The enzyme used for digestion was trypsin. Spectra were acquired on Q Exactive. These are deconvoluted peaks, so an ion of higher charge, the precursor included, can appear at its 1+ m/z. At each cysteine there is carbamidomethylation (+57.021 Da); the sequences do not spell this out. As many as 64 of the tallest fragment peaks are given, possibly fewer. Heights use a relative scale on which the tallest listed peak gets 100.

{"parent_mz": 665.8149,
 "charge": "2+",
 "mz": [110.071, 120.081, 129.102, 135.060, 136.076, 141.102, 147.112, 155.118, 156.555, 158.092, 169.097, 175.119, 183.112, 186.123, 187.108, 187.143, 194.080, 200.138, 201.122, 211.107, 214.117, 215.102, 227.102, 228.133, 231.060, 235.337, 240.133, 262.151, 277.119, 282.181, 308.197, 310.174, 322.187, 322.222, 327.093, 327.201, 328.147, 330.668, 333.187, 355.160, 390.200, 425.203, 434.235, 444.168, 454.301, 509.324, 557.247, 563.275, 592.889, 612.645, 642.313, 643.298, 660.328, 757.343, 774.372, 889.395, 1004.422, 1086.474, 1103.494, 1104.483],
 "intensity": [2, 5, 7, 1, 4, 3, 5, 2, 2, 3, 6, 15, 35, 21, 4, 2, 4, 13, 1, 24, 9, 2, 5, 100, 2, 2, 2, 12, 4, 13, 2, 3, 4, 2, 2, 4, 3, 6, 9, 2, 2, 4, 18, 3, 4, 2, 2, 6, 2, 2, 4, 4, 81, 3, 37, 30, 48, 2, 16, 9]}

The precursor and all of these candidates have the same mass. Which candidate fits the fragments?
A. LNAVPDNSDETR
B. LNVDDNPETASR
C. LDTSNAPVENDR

Answer: B
The b and y ion matches total 3 for A, 14 for B and 1 for C.

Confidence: firm
Fragment ions: y1-NH3 = 158.092, y1 = 175.119, internal NV-CO = 186.123, internal VD-CO = 187.108, a2 = 200.138, b2-NH3 = 211.107, internal NV = 214.117, internal VD = 215.102, internal PE = 227.102, b2 = 228.133, internal DD = 231.060, y2 = 262.151, b3-NH3 = 310.174, b3 = 327.201, internal PET = 328.147, y6++ = 330.668, y3 = 333.187, b4-NH3 = 425.203, y4 = 434.235, internal NVDD = 444.168, b5 = 557.247, y5 = 563.275, y6-H2O = 642.313, y6-NH3 = 643.298, y6 = 660.328, y7-NH3 = 757.343, y7 = 774.372, y8 = 889.395, y9 = 1004.422, y10-NH3 = 1086.474, y10 = 1103.494